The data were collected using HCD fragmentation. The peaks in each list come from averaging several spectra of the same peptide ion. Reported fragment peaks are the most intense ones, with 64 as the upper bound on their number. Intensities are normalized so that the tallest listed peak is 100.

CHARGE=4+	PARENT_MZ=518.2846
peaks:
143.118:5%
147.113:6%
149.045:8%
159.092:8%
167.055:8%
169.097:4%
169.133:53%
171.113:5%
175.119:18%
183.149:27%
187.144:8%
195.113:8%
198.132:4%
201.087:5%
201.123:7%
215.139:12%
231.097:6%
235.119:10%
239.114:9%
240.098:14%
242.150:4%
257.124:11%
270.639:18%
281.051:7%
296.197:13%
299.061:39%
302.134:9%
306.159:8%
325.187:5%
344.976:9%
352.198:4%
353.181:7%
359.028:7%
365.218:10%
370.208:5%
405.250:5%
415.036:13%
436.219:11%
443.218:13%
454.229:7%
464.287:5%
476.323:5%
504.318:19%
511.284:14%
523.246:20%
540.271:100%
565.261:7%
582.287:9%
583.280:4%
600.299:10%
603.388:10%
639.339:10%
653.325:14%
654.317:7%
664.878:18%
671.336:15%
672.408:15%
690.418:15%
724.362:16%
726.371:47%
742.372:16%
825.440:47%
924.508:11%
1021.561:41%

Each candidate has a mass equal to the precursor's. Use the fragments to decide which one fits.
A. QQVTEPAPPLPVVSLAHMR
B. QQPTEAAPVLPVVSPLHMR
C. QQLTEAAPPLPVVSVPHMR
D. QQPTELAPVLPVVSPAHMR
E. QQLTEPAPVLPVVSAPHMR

Chosen: C (QQLTEAAPPLPVVSVPHMR). Matched b and y ions: 4 for A, 4 for B, 17 for C, 4 for D and 8 for E.

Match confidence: 99%
Identified fragments:
169.097 → int. AP
175.119 → y1
187.144 → int. LT-CO
195.113 → int. PP
201.087 → int. EA
215.139 → int. LT
231.097 → int. TE
235.119 → int. PH
239.114 → b2-H2O
240.098 → b2-NH3
242.150 → int. QL
257.124 → b2
270.639 → y4++
296.197 → int. PVV
302.134 → int. TEA
306.159 → y2
352.198 → b3-H2O
353.181 → b3-NH3
370.208 → b3
405.250 → int. PPLP
443.218 → y3
454.229 → b4-NH3
504.318 → int. PPLPV
511.284 → y9++
523.246 → y4-NH3
540.271 → y4
582.287 → b5-H2O
600.299 → b5
603.388 → int. PPLPVV
639.339 → y5
653.325 → b6-H2O
654.317 → b6-H2O M+1
664.878 → y12++
671.336 → b6
724.362 → b7-H2O
726.371 → y6
742.372 → b7
825.440 → y7
924.508 → y8
1021.561 → y9